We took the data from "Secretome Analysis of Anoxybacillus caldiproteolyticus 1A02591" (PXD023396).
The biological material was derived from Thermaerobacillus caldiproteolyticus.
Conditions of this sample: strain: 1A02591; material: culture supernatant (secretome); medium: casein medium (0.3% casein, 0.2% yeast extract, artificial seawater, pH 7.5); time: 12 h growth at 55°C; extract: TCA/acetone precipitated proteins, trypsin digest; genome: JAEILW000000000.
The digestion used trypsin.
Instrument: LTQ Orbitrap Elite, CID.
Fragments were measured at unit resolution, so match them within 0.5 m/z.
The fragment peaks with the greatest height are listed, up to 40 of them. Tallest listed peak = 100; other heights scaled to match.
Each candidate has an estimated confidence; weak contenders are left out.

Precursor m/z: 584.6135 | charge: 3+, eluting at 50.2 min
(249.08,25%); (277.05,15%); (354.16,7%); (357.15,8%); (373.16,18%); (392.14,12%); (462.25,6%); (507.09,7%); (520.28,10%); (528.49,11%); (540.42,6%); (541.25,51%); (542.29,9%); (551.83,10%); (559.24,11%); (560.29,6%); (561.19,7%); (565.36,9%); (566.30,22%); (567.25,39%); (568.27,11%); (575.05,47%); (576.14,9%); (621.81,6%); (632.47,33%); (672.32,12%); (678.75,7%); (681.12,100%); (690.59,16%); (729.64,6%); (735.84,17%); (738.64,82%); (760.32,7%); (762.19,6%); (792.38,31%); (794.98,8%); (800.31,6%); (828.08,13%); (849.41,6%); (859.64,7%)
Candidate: YIDPHNPDQLADPEK (99%)
Theoretical neutral mass: 1750.8162 Da
Mass error: +1.4 ppm
Intensity explained: 46%
From protein: Leucine--tRNA ligase (leuS, A0A7W0BWU9)
Position in protein: 503-517
Protein's organism: Thermaerobacillus caldiproteolyticus
Precursor neutral mass: 1750.819 Da
Residues the ladder does not order: Y1-I2, H5-D8, A11-D12, P13-K15
Assignments: y3 (373.16), y5 (559.24), y6 (672.32), y7 (800.31), y11++ (632.47), y12++ (681.12), b2 (277.05), b3 (392.14), b12++ (690.59), a2 (249.08), y13++ or b13++ (738.64)